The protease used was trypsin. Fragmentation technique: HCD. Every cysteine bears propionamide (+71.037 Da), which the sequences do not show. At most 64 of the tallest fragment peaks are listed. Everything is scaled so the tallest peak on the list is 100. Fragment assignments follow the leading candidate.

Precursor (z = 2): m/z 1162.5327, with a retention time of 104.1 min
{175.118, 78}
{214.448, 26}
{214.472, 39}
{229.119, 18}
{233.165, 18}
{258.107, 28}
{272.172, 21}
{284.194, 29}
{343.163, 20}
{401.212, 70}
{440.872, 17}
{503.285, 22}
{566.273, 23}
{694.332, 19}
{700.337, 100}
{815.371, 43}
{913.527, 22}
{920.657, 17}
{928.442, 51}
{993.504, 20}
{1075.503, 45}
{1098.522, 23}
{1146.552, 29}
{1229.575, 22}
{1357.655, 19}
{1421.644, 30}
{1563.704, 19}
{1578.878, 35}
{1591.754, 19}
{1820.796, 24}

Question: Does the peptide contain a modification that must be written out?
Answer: Yes. Mods: oxidation on M10.

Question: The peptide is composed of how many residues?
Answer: The peptide has 20 residues.

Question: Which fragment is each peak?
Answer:
m/z 175.118: y1
m/z 229.119: int. LD
m/z 233.165: a2
m/z 401.212: y3
m/z 700.337: y6
m/z 815.371: y7
m/z 928.442: y8
m/z 1075.503: y9
m/z 1146.552: y10
m/z 1421.644: y12
m/z 1591.754: y14
m/z 1820.796: y16

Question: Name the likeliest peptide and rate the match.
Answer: FLNEDNGLQM[+15.9949]AFLDGNQPER, probability 99%

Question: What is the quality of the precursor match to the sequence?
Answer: Theoretical m/z = 1162.5342, thus error = -1.3 ppm.